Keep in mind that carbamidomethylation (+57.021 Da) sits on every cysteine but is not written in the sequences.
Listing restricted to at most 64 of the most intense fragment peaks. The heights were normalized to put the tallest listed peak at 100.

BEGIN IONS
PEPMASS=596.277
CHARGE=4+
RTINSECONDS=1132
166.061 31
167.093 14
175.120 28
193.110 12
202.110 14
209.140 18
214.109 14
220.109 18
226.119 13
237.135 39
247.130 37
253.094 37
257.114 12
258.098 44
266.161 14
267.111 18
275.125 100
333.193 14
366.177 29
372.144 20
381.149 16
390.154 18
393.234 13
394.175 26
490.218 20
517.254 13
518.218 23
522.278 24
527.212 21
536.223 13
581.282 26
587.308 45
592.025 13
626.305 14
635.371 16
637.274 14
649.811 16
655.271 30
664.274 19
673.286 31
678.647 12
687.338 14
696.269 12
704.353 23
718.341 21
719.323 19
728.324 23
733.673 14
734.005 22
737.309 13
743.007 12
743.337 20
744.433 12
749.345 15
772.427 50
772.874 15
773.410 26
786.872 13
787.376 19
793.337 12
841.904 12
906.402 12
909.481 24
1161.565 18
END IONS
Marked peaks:
536.22	y5
673.29	y6 +H
737.31	y12²⁺
393.23	b3 +RVH
522.28	b4 +E
635.37	b5 +L
772.43	b6 +H
909.48	b7 +H
1161.57	b9 +HD
581.28	b9²⁺
649.81	b10²⁺ +H
718.34	b11²⁺ +H
786.87	b12²⁺ +H
743.01	b18³⁺
275.13	y2-H2O
518.22	y5-H2O
655.27	y6-H2O
592.03	precursor-NH3⁴⁺
366.18	int VHE
381.15	int HGEG
390.15	int HHD
517.25	int HELH
527.21	int HHHD
743.34	b18³⁺+i
787.38	b12²⁺+i
Assignment: RVHELHHHDHHHHHGEGHH, 0.99
Modifications: none
Theoretical neutral mass: 2381.0672 Da
Matched intensity: 43%
Bonds covered: 12 of 18
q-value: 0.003
Cleavage: one end was not made by the enzyme
Order not shown by the fragments: R1-H3, H8-D9, G15-H18

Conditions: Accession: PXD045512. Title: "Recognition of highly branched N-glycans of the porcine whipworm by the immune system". In terms of species, the sample is from Trichuris suis. The proteins were cleaved with trypsin. Measured on Q Exactive.